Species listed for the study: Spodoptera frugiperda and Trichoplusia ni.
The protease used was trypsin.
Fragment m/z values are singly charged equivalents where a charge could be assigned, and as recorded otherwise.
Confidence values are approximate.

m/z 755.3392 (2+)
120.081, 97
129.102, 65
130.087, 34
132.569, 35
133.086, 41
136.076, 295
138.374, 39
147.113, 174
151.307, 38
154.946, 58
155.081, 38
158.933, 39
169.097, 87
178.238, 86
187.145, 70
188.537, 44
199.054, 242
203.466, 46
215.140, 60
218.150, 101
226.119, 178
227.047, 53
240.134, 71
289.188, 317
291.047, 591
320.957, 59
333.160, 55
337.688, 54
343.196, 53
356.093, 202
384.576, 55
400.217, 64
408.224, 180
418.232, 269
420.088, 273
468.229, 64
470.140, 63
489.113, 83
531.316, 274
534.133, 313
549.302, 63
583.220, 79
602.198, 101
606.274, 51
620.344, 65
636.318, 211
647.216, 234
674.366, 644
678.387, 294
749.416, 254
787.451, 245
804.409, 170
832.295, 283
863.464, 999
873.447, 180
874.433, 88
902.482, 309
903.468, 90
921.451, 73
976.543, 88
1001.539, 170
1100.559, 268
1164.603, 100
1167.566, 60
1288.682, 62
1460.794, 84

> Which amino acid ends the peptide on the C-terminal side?
Lysine, symbol K.

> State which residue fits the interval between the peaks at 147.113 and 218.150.
Observed 71.037, residue mass 71.037, matched to alanine (A).

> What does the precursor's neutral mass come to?
It comes to 1508.664 Da, via (m/z − 1.00728) × 2.

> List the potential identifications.
C(pyrocam)M(ox)ENINAFLEAAK (prob. 0.90)

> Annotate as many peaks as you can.
immonium F (120.08) | y1-H2O (129.10) | y1-NH3 (130.09) | y1 (147.11) | y2 (218.15) | b2-CH4SO (227.05) | y3 (289.19) | b2 (291.05) | b3-CH4SO (356.09) | y4-H2O (400.22) | y4 (418.23) | b3 (420.09) | y5 (531.32) | b4 (534.13) | b5-CH4SO (583.22) | b5 (647.22) | y6 (678.39) | y7 (749.42) | b7 (832.30) | y8 (863.46) | y9 (976.54)

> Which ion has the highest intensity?
m/z 863.464 corresponds to y8, i.e. the last 8 residues (NAFLEAAK), charge 1+.

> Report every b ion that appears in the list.
b2, b3, b4, b5 and b7.

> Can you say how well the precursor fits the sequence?
Calculated m/z 755.3393 implies an error of -0.1 ppm.